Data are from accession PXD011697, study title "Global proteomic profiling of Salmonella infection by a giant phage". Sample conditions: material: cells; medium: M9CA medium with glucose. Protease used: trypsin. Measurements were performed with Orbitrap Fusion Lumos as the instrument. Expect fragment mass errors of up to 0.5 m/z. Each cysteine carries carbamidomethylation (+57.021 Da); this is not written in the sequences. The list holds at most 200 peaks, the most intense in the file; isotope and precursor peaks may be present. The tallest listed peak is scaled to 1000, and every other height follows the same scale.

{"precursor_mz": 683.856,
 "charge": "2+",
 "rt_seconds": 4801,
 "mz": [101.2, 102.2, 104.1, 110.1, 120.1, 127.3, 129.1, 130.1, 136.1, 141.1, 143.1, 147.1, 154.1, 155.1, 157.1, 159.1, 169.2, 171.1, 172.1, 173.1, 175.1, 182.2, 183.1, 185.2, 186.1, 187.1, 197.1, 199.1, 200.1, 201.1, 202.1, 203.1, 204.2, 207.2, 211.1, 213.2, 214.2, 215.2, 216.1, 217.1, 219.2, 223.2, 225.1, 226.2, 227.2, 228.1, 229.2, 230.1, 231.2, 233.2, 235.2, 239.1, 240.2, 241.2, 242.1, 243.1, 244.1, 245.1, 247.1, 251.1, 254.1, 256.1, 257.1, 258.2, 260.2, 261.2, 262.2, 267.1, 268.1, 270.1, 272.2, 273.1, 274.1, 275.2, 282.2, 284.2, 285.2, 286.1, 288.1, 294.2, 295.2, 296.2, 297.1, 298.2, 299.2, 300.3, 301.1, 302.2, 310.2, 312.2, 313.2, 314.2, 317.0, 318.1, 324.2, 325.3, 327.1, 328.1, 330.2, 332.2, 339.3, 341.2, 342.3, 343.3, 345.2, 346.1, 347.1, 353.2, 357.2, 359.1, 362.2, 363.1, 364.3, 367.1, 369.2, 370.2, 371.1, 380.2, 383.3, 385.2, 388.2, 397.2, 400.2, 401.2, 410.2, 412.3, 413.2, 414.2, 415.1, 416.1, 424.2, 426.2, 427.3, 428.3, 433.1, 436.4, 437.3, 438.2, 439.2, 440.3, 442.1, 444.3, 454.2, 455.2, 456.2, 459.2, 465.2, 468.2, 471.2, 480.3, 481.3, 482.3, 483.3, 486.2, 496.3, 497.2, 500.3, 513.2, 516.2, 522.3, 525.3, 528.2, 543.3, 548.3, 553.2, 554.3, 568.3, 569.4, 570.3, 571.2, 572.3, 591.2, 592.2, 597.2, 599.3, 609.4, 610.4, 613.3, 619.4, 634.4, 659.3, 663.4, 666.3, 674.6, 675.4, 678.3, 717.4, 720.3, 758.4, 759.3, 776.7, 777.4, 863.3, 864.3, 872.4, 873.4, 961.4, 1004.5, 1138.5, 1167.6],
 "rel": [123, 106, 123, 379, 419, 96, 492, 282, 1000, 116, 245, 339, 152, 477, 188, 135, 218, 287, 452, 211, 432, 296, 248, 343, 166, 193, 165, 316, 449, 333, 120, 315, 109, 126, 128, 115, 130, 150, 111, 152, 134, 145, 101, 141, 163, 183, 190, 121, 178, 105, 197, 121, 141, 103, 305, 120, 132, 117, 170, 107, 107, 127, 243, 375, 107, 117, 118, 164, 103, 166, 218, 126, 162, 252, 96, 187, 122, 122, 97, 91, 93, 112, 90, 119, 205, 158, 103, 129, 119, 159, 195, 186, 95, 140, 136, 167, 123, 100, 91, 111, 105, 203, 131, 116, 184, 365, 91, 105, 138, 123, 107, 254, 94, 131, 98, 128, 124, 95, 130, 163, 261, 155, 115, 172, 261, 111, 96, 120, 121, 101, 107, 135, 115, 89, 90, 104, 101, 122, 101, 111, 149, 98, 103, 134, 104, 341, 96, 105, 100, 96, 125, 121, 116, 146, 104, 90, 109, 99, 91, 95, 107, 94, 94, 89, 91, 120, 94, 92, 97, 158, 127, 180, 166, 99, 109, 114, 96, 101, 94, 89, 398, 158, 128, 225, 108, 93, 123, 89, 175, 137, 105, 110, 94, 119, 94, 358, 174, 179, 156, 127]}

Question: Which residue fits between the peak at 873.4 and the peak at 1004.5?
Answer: The gap comes to 131.1. The residue that fits is methionine (M), residue mass 131.0.

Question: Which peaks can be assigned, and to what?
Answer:
- y1 +K, 147.1
- y2 +Q, 275.2
- y3 +L, 388.2
- y4 +A, 459.2
- y5 +I, 572.3
- y6 +S, 659.3
- y7 +V, 758.4
- y8 +D, 873.4
- y9 +M, 1004.5
- y10 +Y, 1167.6
- b2 +QA, 200.1
- b3 +Y, 363.1
- y1-H2O, 129.1
- y2-H2O, 257.1
- y2-NH3, 258.2
- y3-H2O, 370.2
- b3-H2O, 345.2
- b3-NH3, 346.1
- b5-H2O, 591.2
- a2, 172.1
- imm. M, 104.1
- imm. Y, 136.1

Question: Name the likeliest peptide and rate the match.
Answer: QAYMDVSIALQK
Confidence: near certain, 99%

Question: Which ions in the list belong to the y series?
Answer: y1, y2, y3, y4, y5, y6, y7, y8, y9 and y10.

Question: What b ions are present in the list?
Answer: b2 and b3.

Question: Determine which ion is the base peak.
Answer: The ion imm. Y gives the peak at m/z 136.1; it corresponds to the immonium ion of tyrosine.